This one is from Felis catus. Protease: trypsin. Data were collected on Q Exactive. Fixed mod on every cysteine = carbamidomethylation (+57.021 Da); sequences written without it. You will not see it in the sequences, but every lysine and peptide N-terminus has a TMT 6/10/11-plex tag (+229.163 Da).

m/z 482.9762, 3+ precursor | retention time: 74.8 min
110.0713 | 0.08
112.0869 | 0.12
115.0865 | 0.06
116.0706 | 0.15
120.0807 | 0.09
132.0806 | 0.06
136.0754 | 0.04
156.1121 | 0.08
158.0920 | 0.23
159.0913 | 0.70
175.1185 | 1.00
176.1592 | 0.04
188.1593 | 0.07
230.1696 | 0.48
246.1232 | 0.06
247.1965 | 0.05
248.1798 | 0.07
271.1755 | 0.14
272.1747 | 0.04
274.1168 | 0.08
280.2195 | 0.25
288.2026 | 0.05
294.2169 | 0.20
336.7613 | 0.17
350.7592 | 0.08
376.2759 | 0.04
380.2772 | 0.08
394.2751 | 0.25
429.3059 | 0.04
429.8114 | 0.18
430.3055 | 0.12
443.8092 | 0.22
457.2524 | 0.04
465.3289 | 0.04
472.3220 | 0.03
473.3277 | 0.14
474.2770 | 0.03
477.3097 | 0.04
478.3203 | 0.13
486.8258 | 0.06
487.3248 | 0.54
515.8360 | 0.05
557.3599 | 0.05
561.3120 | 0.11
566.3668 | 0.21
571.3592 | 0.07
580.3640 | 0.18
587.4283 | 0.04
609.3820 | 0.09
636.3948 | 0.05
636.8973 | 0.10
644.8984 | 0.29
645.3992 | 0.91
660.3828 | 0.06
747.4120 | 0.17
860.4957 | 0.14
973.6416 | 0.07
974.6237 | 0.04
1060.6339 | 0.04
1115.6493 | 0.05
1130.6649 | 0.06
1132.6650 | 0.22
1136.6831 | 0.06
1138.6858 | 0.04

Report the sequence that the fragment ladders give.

The precursor appears at m/z 482.9762 with charge 3+; its neutral mass is 1445.907 Da.

Here is the y series, read from the C-terminus and starting from water plus a proton (19.018):
y1 175.1185: +156.1007 = R
y2 288.2026: +113.0841 = L/I
y3 474.2770: +186.0744 = W
y4 561.3120: +87.0350 = S
y5 660.3828: +99.0708 = V
y6 747.4120: +87.0292 = S
y7 860.4957: +113.0837 = L/I
From the last y ion to the whole peptide (MH+): 586.42 = K(+229.16) with the terminal +229.16

The b series is read from the N-terminus and starts from a proton (1.007):
b1 587.4283: +586.4210 = K(+229.16) with the terminal +229.16
b? 973.6416: +386.2133 = residues not identified by this step
From: last b ion; to: whole peptide (MH+ - H2O); difference: 455.26 = residues not identified by this step

The matched peptide is KISVSWLR, calculated mass 1445.912 Da. The mass differences alone cannot distinguish L from I.

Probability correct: 99%
Peak annotations:
R-NH3 immonium 112.09
y1-NH3 158.09
W immonium 159.09
y1 175.12
whole tag 230.17
internal-SW-CO 246.12
y2-NH3 271.18
internal-SW 274.12
y2 288.20
b1^2+ 294.22
b2^2+ 350.76
b3^2+ 394.28
b4^2+ 443.81
y3-NH3 457.25
y3 474.28
b5-H2O^2+ 478.32
b5^2+ 487.32
y4 561.31
b6-H2O^2+ 571.36
b6^2+ 580.36
b1 587.43
y5 660.38
y6 747.41
y7 860.50
b5 973.64